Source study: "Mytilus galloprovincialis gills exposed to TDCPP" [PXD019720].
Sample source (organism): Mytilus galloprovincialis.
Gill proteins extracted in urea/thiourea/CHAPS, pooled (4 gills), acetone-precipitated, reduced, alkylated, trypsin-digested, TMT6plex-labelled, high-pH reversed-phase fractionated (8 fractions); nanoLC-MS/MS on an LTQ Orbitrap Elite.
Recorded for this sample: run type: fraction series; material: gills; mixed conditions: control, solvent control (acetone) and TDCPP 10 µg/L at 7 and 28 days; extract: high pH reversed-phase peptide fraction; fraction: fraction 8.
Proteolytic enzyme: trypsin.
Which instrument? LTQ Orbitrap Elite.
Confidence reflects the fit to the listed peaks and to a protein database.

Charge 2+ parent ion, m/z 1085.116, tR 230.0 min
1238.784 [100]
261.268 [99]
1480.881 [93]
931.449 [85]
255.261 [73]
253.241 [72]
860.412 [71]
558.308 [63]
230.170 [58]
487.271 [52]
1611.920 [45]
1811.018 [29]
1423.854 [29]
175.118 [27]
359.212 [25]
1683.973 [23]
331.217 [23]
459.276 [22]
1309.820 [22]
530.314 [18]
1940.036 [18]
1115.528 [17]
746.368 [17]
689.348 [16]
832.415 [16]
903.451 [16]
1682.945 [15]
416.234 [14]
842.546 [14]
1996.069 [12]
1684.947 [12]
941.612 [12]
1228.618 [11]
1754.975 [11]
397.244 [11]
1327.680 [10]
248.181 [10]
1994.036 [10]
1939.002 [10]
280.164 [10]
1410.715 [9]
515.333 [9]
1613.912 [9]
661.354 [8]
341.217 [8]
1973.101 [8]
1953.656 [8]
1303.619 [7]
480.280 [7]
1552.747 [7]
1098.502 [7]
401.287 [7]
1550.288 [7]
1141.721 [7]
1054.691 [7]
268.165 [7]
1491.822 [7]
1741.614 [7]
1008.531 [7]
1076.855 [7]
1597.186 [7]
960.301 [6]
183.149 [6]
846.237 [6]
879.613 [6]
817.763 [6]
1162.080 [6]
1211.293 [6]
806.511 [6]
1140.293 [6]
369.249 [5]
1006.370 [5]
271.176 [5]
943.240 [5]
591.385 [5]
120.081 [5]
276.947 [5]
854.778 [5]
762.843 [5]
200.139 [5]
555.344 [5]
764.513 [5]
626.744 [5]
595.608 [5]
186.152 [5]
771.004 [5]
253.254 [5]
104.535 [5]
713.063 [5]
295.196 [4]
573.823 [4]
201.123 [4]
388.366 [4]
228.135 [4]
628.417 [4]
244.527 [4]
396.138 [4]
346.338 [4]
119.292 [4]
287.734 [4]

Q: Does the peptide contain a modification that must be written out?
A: Reportable modification: yes; a TMT 6/10/11-plex tag on the N-terminus.

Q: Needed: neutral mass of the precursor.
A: 2168.217 Da = 2 × (m/z − 1.00728).

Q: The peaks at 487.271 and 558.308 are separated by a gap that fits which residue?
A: They sit 71.037 apart, and that matches alanine (A) (residue mass 71.037).

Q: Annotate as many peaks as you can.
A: y1 175.118; int. LN-CO 200.139; int. SI 201.123; int. LN 228.135; cleaved tag 230.170; y2-NH3 271.176; a1 331.217; int. ILN 341.217; b1 359.212; int. PSIV 397.244; y3 401.287; b2 416.234; a3 459.276; b3 487.271; y4 515.333; a4 530.314; b4 558.308; y5 628.417; a5 661.354; b5 689.348; b6 746.368; a7 832.415; y7 842.546; b7 860.412; a8 903.451; b8 931.449; y8 941.612; y9 1054.691; b10-NH3 1098.502; b10 1115.528; y10 1141.721; b11 1228.618; y11 1238.784; y12 1309.820; b12 1327.680; b13-H2O 1410.715; y13 1423.854; y14 1480.881; y15 1611.920; y16 1682.945; y18 1811.018

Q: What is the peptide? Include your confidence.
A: (tmt)-EGAAMGNAPSIVTILNLIR [0.99]